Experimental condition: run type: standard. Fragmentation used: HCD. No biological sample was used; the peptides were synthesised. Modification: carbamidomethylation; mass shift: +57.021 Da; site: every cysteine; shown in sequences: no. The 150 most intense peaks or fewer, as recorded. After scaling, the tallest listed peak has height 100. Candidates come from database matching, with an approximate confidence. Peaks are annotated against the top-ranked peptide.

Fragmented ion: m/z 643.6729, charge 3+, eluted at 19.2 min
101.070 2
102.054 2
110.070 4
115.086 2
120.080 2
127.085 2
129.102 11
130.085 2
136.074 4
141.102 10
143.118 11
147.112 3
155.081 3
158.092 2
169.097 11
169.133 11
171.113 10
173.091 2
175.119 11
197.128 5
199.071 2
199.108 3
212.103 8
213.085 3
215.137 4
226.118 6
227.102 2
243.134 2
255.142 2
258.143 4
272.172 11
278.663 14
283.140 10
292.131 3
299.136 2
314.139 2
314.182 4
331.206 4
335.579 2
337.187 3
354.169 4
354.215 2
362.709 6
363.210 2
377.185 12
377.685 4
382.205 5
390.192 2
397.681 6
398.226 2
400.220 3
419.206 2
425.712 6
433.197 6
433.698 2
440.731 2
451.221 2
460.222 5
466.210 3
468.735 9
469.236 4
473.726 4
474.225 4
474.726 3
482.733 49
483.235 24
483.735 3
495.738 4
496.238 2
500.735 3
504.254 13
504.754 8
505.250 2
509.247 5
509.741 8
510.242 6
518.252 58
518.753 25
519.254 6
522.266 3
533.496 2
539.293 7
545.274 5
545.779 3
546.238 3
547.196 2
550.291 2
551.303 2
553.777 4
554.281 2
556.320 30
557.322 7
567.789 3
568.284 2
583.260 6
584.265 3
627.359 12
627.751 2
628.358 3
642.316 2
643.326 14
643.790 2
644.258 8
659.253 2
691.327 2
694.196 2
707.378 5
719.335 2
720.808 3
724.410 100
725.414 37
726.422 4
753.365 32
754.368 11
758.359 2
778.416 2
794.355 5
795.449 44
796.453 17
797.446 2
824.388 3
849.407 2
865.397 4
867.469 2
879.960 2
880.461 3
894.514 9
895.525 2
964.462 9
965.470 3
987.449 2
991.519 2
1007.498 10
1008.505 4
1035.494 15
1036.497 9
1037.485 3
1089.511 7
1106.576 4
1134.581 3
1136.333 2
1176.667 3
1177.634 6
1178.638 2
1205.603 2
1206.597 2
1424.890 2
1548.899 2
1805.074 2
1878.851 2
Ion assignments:
724.41: y(7)
518.25: b(10)^2+
482.73: b(9)^2+
795.45: y(8)
725.41: y(7) iso1
753.37: b(7)
556.32: y(5)
518.75: b(10)^2+ iso1
483.24: b(9)^2+ iso1
796.45: y(8) iso1
1035.49: b(10)
278.66: y(5)^2+
377.19: b(7)^2+
627.36: y(6)
175.12: y(1)
169.10: int(AP)
754.37: b(7) iso1
143.12: a(2)
141.10: int(AP-CO)
171.11: b(2)
1007.50: a(10)
283.14: int(PNA)
894.51: y(9)
1036.50: b(10) iso1
964.46: b(9)
509.74: b(10)-NH3^2+
212.10: int(PN)
539.29: y(5)-NH3
557.32: y(5) iso1
226.12: int(PQ)
425.71: b(8)^2+
519.25: b(10)^2+ iso2
362.71: y(7)^2+
510.24: b(10)-NH3^2+ iso1
707.38: y(7)-NH3
509.25: b(10)-H2O^2+
726.42: y(7) iso2
473.73: b(9)-H2O^2+
474.23: b(9)-H2O^2+ iso1
110.07: imm(H)
314.18: y(6)^2+
331.21: y(3)
377.69: b(7)^2+ iso1
1008.51: a(10) iso1
258.14: b(3)
965.47: b(9) iso1
483.74: b(9)^2+ iso2
628.36: y(6) iso1
474.73: b(9)-H2O^2+ iso2
567.79: b(11)^2+
213.09: int(DP)
337.19: int(APAP)
880.46: y(17)^2+ iso1
1206.60: b(12) iso1
398.23: y(8)^2+
551.30: b(5)
101.07: imm(Q)
879.96: y(17)^2+
895.53: y(9) iso1
1205.60: b(12)
158.09: y(1)-NH3
778.42: y(8)-NH3
363.21: y(7)^2+ iso1
Proposed peptide: GLSHRSDPNAVAPAPQGVR
Confidence in the match: confident
Modified residues: none | Elemental formula: C81H133N29O26 | Residues whose order the peaks leave open: G1-L2, H4-R5, S6-D7, P15-Q16, G17-V18